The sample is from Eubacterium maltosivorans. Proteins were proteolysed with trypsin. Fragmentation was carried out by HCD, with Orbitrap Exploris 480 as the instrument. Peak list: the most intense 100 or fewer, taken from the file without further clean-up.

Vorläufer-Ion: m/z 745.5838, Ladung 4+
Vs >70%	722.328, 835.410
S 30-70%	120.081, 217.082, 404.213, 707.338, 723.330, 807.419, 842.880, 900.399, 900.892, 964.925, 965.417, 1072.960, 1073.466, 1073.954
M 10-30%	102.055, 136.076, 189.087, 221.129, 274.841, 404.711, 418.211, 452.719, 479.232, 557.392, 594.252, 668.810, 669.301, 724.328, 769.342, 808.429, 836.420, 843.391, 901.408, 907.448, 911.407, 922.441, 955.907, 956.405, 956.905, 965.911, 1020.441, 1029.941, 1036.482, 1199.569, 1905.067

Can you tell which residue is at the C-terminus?
K, lysine.

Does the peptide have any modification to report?
No, there is none to report.

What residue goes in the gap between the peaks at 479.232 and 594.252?
Peak-to-peak difference 115.020; matches aspartate (D), residue mass 115.027.

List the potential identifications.
TFREMGISEEDFNSHYESLLDNSMK (0.99)

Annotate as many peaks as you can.
102.055 [E immonium] | 120.081 [F immonium] | 136.076 [Y immonium] | 189.087 [internal-SE-CO] | 217.082 [internal-SE] | 221.129 [a2] | 418.211 [b7++] | 452.719 [b8-H2O++] | 479.232 [y4] | 594.252 [y5] | 668.810 [y11++] | 707.338 [y6] | 722.328 [b6] | 723.330 [b6 isotope] | 724.328 [b6 2nd isotope] | 769.342 [y13++] | 807.419 [a7] | 808.429 [a7 isotope] | 835.410 [b7] | 836.420 [b7 isotope] | 842.880 [y14++] | 900.399 [y15++] | 907.448 [y8] | 922.441 [b8] | 955.907 [y16-H2O++] | 956.405 [y16-H2O++ isotope] | 956.905 [y16-H2O++ 2nd isotope] | 964.925 [y16++] | 1020.441 [y17-H2O++] | 1036.482 [y9] | 1072.960 [y18++] | 1073.466 [y18++ isotope] | 1199.569 [y10]

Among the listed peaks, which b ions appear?
b6, b7 and b8.